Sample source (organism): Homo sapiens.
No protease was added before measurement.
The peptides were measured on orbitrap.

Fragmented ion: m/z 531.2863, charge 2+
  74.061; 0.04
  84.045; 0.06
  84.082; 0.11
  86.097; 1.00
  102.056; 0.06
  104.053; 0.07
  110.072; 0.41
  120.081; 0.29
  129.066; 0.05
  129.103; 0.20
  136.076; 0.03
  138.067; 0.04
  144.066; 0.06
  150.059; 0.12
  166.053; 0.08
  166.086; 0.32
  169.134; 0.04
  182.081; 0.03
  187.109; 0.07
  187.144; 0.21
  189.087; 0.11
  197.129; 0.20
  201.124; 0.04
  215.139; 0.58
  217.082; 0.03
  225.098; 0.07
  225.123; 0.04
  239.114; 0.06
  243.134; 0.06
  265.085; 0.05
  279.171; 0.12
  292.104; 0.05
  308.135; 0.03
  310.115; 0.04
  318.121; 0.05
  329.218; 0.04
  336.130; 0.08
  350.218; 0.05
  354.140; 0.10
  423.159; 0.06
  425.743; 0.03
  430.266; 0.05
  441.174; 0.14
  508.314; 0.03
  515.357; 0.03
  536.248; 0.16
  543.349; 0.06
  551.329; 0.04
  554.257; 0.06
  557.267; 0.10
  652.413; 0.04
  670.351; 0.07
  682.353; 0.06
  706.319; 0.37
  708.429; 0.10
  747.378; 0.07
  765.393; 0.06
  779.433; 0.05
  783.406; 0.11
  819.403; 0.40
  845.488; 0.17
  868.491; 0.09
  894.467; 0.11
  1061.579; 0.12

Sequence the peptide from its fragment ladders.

Precursor record: m/z 531.2863 | charge 2+ | neutral mass 1060.558 Da.

The y ladder begins at 19.018 (water plus a proton) and is read from the C-terminus:
y1 166.086: +147.068 = F
y2 279.171: +113.085 = L/I
y4 508.314: +229.143 = a gap consistent with K + T
y6 708.429: +200.115 = a gap consistent with L/I + S, or T + V
y7 845.488: +137.059 = H
Subtract the last y ion from the whole peptide (MH+): 216.08 = a gap consistent with C + L/I, or D + T, or E + S

b-ion ladder, read starting at the N-terminus, from a single proton (1.007):
b2 217.082: +216.075 = a gap consistent with C + L/I, or D + T, or E + S
b3 354.140: +137.058 = H
b4 441.174: +87.034 = S
b5 554.257: +113.083 = L/I
b6 682.353: +128.096 = K
b7 783.406: +101.053 = T
From the end of the b ladder to the whole peptide (MH+, less water): 260.15 = a gap consistent with F + L/I

That gives {216.075}HSLKTLF; these steps do not settle the rest. Read L as L or I.

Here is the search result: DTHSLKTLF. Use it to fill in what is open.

DT accounts for the 216.075 gap (calc. 216.075).
Total: 1060.555 Da calculated, 1060.558 Da from the precursor.

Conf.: 99%
Identified fragments: imm T 74.061, imm K-NH3 84.082, imm L/I 86.097, imm H 110.072, imm F 120.081, y1 166.086, TL-CO internal 187.144, a2 189.087, TL-H2O internal 197.129, SL internal 201.124, TL internal 215.139, b2 217.082, HS internal 225.098, TH internal 239.114, y2 279.171, SLK internal 329.218, b3-H2O 336.130, b3 354.140, b4-H2O 423.159, SLKT internal 430.266, b4 441.174, y4 508.314, b5-H2O 536.248, b5 554.257, b6 682.353, y6 708.429, b7-H2O 765.393, b7 783.406, y7 845.488